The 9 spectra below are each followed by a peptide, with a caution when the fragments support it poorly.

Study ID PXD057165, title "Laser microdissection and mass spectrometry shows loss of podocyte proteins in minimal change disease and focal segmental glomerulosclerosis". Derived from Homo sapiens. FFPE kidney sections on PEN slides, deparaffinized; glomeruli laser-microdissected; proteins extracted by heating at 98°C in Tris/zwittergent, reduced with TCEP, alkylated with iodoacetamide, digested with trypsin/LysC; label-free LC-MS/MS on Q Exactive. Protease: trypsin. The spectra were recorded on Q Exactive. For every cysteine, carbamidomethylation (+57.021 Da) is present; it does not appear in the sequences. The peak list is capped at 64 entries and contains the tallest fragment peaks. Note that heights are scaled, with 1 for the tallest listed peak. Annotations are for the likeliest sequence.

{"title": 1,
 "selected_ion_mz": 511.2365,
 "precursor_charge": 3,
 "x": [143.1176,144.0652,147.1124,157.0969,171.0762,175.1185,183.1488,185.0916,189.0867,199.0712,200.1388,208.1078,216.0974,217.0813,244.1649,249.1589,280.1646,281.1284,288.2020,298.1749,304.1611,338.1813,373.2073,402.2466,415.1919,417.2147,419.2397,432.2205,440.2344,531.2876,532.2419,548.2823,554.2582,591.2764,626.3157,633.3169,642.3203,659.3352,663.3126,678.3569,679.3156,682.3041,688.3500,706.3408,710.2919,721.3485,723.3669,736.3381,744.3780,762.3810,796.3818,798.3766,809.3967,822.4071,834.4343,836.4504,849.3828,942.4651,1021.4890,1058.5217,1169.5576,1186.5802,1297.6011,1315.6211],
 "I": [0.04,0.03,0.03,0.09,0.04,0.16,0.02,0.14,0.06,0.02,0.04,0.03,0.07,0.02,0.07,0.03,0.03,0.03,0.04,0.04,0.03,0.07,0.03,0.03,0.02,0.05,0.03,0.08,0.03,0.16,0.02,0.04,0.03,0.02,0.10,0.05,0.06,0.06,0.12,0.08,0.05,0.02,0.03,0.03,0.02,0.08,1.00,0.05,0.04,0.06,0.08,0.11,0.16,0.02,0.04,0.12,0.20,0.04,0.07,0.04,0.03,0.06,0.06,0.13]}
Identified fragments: -
ID: no confident match

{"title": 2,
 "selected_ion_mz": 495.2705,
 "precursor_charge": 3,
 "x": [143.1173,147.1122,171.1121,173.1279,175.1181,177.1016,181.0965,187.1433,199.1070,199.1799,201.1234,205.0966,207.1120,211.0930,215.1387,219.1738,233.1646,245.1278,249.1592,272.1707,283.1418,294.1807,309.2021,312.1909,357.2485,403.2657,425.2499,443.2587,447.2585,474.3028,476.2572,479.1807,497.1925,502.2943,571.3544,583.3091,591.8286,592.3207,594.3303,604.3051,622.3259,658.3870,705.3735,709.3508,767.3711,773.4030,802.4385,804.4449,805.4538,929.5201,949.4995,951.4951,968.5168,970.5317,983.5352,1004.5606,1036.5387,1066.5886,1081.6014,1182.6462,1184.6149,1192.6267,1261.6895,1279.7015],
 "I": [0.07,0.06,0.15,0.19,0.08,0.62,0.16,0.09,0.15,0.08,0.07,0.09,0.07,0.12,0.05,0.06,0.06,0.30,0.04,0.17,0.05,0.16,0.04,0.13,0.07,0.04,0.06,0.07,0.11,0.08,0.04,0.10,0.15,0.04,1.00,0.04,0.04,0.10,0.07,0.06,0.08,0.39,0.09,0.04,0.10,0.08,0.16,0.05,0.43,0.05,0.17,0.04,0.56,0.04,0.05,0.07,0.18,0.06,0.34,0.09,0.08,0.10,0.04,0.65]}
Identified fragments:
147.1122 → y1
171.1121 → internal PT-CO
177.1016 → a2
181.0965 → internal PT-H2O
187.1433 → internal TI-CO
199.1070 → internal PT
205.0966 → b2
215.1387 → internal TI
245.1278 → internal FP
283.1418 → internal PAN
294.1807 → internal PTI-H2O
312.1909 → internal PTI
403.2657 → y3
425.2499 → internal PANK(+14.02)
474.3028 → y4
571.3544 → y5
583.3091 → y10-NH3^2
591.8286 → y10^2
622.3259 → internal PTIYF
658.3870 → y6
705.3735 → y12-NH3^2
709.3508 → internal PTIYFS
805.4538 → y7
951.4951 → y8-NH3
968.5168 → y8
1081.6014 → y9
1182.6462 → y10
1261.6895 → y11-H2O
1279.7015 → y11
ID: GFPTIYFSPANK(+14.02)K
ID confidence: leaning
Runners-up: GFPTIYFSPANKK(+14.02) (doubtful)
Localization is not certain.

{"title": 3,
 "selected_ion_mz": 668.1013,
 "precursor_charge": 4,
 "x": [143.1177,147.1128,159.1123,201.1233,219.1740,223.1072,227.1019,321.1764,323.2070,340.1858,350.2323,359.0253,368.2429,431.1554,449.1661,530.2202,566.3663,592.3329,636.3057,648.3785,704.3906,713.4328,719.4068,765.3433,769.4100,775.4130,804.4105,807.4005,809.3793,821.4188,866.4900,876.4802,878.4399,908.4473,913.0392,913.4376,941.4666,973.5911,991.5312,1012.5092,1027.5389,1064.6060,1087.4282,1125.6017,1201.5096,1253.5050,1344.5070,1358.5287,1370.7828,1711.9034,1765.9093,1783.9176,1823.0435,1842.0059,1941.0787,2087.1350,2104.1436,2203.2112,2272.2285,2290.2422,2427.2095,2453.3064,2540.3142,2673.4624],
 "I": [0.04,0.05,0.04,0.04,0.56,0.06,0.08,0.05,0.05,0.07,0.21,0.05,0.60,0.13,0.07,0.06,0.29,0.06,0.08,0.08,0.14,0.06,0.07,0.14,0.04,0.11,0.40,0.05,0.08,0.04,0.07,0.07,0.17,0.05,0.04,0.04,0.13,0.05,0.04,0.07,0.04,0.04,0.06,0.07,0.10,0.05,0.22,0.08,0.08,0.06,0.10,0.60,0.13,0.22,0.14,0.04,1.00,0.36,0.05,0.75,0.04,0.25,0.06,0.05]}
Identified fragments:
143.1177 → imm. K(ac)
147.1128 → y1
201.1233 → internal IS
321.1764 → y3
449.1661 → b4-H2O
592.3329 → y6
804.4105 → y8
941.4666 → y9
1711.9034 → b14-NH3
1842.0059 → y16
1941.0787 → y17
2104.1436 → y18
2203.2112 → y19
2272.2285 → y20-H2O
2290.2422 → y20
2453.3064 → y21
ID: ESYSVYVYK(+42.01)VLKQVHPDTGISSK
ID confidence: tentative
Runners-up: ESYSVYVYKVLK(+42.01)QVHPDTGISSK (doubtful)
Localization is not certain.

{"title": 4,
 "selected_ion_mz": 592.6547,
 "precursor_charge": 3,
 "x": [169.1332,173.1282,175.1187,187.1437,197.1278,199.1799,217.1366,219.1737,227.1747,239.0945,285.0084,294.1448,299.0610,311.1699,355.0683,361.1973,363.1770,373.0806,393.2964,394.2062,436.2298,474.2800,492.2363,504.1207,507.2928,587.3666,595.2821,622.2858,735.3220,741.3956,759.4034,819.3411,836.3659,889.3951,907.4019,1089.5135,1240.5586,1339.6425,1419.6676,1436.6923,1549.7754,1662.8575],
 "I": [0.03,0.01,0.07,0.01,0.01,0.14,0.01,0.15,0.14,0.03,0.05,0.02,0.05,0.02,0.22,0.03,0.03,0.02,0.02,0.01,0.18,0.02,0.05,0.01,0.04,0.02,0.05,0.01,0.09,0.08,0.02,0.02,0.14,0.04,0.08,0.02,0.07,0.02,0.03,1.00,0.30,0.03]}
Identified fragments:
169.1332 → internal PV-CO
175.1187 → y1
197.1278 → internal PV
199.1799 → a2
227.1747 → b2
474.2800 → y3
492.2363 → y7^2
587.3666 → y4
1240.5586 → y10
1339.6425 → y11
1419.6676 → y12-NH3
1436.6923 → y12
1549.7754 → y13
1662.8575 → y14
ID: LLIPVAEGMNEIWLR plus a sodium ion in place of a proton (+21.982 Da), site not determined
ID confidence: fairly confident
Runners-up: nothing close

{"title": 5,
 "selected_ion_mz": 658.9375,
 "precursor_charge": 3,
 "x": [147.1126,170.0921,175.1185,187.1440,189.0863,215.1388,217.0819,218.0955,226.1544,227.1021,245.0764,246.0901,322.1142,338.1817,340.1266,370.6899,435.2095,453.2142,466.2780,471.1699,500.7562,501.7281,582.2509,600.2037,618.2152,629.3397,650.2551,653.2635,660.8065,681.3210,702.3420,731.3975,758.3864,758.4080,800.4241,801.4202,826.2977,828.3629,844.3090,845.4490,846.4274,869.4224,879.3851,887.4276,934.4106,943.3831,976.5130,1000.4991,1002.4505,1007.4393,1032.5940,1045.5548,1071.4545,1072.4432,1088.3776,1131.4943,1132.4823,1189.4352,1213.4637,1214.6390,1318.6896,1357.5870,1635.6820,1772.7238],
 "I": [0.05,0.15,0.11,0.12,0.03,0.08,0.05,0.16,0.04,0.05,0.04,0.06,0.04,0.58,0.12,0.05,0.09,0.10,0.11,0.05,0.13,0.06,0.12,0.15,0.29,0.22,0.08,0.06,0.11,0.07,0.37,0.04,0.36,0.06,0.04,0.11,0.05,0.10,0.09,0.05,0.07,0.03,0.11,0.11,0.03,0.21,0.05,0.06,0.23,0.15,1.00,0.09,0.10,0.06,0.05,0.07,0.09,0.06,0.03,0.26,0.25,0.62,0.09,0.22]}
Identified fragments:
147.1126 → y1
322.1142 → b3-H2O
340.1266 → b3
370.6899 → y5-H2O^2
435.2095 → y6-H2O^2
466.2780 → y3
471.1699 → internal DPEE
501.7281 → y7^2
600.2037 → b5-H2O
618.2152 → b5
629.3397 → y4
653.2635 → precursor-NH3^3
758.3864 → y5
826.2977 → b7-H2O
844.3090 → b7
869.4224 → y6-H2O
887.4276 → y6
1002.4505 → y7
1088.3776 → b9
1131.4943 → y8
1357.5870 → y10
1635.6820 → y12
1772.7238 → y13
ID: SN(+0.98)HYDPEEDEEYYRK
ID confidence: fairly confident
Runners-up: nothing close

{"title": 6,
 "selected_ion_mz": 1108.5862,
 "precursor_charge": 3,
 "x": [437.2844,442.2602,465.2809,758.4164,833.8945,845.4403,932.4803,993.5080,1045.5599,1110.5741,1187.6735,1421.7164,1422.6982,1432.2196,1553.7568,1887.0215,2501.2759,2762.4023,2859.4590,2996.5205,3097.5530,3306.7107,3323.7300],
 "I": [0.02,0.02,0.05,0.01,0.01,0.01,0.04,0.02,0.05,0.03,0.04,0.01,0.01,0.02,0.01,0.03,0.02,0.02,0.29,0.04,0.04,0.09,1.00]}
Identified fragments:
437.2844 → a4
465.2809 → b4
758.4164 → y7
833.8945 → b15^2
845.4403 → y8
932.4803 → y9
1045.5599 → y10
1187.6735 → y11
1421.7164 → y26-NH3^2
1887.0215 → y17
2501.2759 → y23
2762.4023 → y25
2859.4590 → y26
2996.5205 → y27
3097.5530 → y28
3323.7300 → precursor
ID: IITHPNFNGNTLDNDIMLIK(+14.02)LSSPATLNSR
ID confidence: tentative
Runners-up: nothing close

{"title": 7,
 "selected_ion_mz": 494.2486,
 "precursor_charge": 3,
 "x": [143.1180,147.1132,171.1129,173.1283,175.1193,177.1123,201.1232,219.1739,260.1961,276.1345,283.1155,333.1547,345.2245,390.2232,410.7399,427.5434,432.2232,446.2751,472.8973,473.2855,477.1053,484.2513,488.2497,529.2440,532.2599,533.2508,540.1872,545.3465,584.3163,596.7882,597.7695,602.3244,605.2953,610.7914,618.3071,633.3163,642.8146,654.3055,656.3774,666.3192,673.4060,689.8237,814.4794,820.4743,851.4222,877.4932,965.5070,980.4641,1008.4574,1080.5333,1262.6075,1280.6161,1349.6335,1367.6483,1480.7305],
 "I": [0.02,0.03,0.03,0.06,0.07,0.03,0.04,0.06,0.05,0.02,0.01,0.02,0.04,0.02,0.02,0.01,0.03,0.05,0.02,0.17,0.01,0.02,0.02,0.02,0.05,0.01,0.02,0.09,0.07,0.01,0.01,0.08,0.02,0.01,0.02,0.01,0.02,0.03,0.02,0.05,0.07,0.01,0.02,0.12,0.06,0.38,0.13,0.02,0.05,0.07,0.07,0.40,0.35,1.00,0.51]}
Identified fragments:
143.1180 → internal GL-CO
171.1129 → internal GL
173.1283 → a2
175.1193 → y1
201.1232 → b2
345.2245 → y3
427.5434 → y12^3
473.2855 → y5
488.2497 → precursor-H2O^3
532.2599 → y10-NH3^2
584.3163 → y6-H2O
602.3244 → y6
605.2953 → y11^2
814.4794 → y8
980.4641 → a9
1008.4574 → b9
1080.5333 → y10
1262.6075 → y12-H2O
1280.6161 → y12
1349.6335 → y13-H2O
1367.6483 → y13
1480.7305 → precursor
ID: LSAEDLVLEGAGLR, carrying a calcium ion in place of two protons (+37.947 Da) at an undetermined site
ID confidence: fairly confident
Runners-up: nothing close

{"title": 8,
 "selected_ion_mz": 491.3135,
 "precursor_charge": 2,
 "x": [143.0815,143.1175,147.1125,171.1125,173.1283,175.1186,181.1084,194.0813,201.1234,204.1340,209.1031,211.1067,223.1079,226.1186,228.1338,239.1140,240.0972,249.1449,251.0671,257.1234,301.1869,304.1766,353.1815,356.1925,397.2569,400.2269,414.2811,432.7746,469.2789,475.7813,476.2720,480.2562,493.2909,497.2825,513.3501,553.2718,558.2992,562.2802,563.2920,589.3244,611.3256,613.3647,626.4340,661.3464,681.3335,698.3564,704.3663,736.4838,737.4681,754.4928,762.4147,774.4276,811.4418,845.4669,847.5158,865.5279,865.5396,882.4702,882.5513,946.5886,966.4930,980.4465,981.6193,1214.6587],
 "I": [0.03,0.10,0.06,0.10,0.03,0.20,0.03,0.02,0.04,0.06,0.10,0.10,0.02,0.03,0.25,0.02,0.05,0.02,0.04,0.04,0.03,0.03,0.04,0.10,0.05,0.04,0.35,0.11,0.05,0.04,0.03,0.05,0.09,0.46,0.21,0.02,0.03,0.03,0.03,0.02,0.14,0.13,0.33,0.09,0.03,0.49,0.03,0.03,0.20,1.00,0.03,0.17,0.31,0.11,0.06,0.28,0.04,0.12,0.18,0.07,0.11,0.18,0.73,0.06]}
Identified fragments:
175.1186 → y1
211.1067 → b2-NH3
228.1338 → b2
257.1234 → internal QQ
356.1925 → b3
397.2569 → y3-NH3
414.2811 → y3
469.2789 → b4
513.3501 → y4
626.4340 → y5
737.4681 → y6-NH3
754.4928 → y6
865.5279 → y7-NH3
882.5513 → y7
981.6193 → precursor
ID: VQQLVPK(+14.02)R
ID confidence: fairly confident
Runners-up: nothing close

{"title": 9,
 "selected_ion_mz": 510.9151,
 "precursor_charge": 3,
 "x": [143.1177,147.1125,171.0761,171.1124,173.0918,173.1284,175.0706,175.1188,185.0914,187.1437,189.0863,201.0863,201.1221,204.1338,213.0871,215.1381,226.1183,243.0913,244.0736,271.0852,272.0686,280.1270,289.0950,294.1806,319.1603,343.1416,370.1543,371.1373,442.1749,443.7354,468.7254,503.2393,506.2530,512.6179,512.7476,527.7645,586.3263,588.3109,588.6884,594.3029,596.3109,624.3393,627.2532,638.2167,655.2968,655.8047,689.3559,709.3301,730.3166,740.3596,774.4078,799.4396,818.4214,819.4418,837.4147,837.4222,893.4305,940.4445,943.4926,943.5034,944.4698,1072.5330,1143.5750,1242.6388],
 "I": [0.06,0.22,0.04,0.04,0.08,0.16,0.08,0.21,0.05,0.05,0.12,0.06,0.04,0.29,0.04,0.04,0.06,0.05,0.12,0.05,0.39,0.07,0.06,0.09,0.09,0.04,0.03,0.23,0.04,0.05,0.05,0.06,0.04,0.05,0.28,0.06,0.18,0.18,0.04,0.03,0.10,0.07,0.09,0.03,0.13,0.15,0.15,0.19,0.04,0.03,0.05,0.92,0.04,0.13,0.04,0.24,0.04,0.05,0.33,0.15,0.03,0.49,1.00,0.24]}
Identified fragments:
143.1177 → internal VA-CO
147.1125 → y1
171.1124 → internal VA
173.0918 → internal AE-CO
185.0914 → internal SP
201.0863 → internal AE
204.1338 → y2
226.1183 → internal PQ
271.0852 → b2-H2O
272.0686 → b2-NH3
289.0950 → b2
319.1603 → y3
370.1543 → b3-H2O
371.1373 → b3-NH3
442.1749 → b4-NH3
443.7354 → y8^2
527.7645 → y10-H2O^2
596.3109 → internal PQRVN(+0.98)
627.2532 → b6-H2O
655.2968 → b12-H2O^2
799.4396 → y7
943.4926 → y9
1072.5330 → y10
1143.5750 → y11
1242.6388 → y12
ID: QCVAEGSPQRVN(+0.98)GK
ID confidence: confident
Runners-up: nothing close